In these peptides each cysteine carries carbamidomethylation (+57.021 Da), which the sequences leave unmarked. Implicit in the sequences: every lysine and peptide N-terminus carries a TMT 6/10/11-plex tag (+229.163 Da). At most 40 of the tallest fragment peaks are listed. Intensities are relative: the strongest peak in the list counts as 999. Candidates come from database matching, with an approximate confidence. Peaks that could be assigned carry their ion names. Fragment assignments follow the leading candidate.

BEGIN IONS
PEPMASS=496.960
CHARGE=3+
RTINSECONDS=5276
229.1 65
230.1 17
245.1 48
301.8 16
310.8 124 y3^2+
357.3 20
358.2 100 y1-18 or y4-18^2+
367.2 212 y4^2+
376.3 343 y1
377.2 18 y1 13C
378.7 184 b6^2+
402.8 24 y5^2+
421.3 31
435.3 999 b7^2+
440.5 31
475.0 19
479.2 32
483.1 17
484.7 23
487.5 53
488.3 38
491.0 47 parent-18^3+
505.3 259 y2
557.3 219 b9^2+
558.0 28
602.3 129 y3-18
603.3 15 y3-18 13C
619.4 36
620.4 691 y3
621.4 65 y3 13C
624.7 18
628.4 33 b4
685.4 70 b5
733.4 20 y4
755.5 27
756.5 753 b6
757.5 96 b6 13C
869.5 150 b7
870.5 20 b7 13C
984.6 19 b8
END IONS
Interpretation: LGDLGAIDEK, high
Matched intensity: 90%
Source protein: Structural maintenance of chromosomes protein 4 (SMC4, Q9NTJ3)
Location: 619-628

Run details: The specimen is from Homo sapiens. Sample conditions: fraction: 2. Protease: trypsin. Fragmentation was carried out by CID, with Orbitrap Fusion Lumos as the instrument. Fragments were measured at unit resolution, so match them within 0.5 m/z.